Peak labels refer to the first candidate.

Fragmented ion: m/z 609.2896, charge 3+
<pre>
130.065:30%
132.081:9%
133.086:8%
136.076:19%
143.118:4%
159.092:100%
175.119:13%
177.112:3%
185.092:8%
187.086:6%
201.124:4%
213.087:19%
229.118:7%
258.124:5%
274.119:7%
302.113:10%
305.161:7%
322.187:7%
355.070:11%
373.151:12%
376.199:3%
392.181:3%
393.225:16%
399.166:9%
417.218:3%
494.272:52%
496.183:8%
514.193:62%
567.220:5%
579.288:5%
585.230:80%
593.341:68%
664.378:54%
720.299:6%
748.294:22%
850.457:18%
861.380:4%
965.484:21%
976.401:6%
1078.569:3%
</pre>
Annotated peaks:
- Y immonium, 136.076
- W immonium, 159.092
- y1, 175.119
- a2, 185.092
- internal-VT, 201.124
- b2, 213.087
- internal-LD, 229.118
- internal-WA, 258.124
- internal-DW-CO, 274.119
- internal-DW, 302.113
- y2-NH3, 305.161
- y2, 322.187
- internal-WDA, 373.151
- y3-NH3, 376.199
- internal-YLD, 392.181
- y3, 393.225
- b3, 399.166
- y7-NH3++, 417.218
- y4, 494.272
- b4-H2O, 496.183
- b4, 514.193
- b5-H2O, 567.220
- b5, 585.230
- y5, 593.341
- y6, 664.378
- a6, 720.299
- b6, 748.294
- y7, 850.457
- b7, 861.380
- y8, 965.484
- b8, 976.401
- y9, 1078.569
Top hit: [+26.0157]-ADWDAYLDWAVTAFR
Chance of being right: 0.90
Modifications: an acetaldehyde adduct on the N-terminus
Calculated monoisotopic mass: 1824.8471 Da
Error: -0.1 ppm
Bonds covered: 13 of 14
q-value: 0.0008
Species: Cupriavidus necator

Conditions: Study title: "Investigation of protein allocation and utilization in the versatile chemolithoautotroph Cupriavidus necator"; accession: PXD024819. Taxon: Cupriavidus necator H16. Sample details: strain: H16 (DSM 428); genome: GCA_000009285.2; material: whole cells; setting: chemostat steady state; medium: minimal medium, ammonium limitation (fructose carbon source); dilution rate: 0.20 per hour. Enzymatic digestion was performed using trypsin. The mass spectrometer used was Q Exactive HF, with HCD as the fragmentation method.